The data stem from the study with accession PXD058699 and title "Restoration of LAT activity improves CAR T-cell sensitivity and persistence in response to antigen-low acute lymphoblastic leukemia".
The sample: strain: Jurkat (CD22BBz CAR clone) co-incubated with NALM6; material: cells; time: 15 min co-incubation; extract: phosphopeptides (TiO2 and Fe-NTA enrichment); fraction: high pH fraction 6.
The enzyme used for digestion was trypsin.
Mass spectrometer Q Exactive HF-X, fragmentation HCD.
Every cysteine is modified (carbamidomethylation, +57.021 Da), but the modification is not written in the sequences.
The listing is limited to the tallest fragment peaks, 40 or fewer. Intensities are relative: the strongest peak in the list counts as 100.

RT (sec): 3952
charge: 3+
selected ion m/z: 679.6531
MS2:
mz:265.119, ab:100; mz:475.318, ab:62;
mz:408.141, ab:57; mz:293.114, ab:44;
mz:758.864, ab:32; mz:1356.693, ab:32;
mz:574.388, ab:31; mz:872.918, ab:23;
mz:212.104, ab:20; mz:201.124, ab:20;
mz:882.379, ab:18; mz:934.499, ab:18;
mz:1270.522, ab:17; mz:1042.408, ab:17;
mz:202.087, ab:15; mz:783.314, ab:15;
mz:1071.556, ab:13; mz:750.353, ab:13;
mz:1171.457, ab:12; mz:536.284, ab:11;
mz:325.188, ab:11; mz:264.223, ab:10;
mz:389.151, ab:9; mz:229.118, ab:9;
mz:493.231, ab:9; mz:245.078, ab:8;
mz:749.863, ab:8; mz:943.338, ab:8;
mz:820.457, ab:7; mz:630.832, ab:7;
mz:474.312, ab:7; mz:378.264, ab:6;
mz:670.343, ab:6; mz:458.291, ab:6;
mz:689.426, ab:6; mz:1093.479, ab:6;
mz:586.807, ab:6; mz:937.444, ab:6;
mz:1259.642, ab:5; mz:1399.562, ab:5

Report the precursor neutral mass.
The calculation (m/z − 1.00728) × 3 returns 2035.937 Da.

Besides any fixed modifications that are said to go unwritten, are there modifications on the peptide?
Yes. Mods: a SILAC label on K17.

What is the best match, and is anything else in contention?
YEDICPSTHNMDVPNIK(+4.03)
Certainty: 99%

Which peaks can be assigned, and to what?
201.12 (int(DI-CO)); 212.10 (int(PN)); 229.12 (int(DI)); 245.08 (int(ED)); 264.22 (y2); 265.12 (a2); 293.11 (b2); 325.19 (int(PNI)); 378.26 (y3); 389.15 (int(DIC)); 408.14 (b3); 458.29 (y4-NH3); 475.32 (y4); 536.28 (y9(2+)); 574.39 (y5); 586.81 (y10(2+)); 670.34 (y12-NH3(2+)); 749.86 (y13-H2O(2+)); 750.35 (y13-NH3(2+)); 758.86 (y13(2+)); 820.46 (y7); 872.92 (y15(2+)); 934.50 (y8); 937.44 (y16(2+)); 1071.56 (y9); 1259.64 (y11); 1356.69 (y12)

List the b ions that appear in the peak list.
b2 and b3.

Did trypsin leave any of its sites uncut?
Zero missed sites.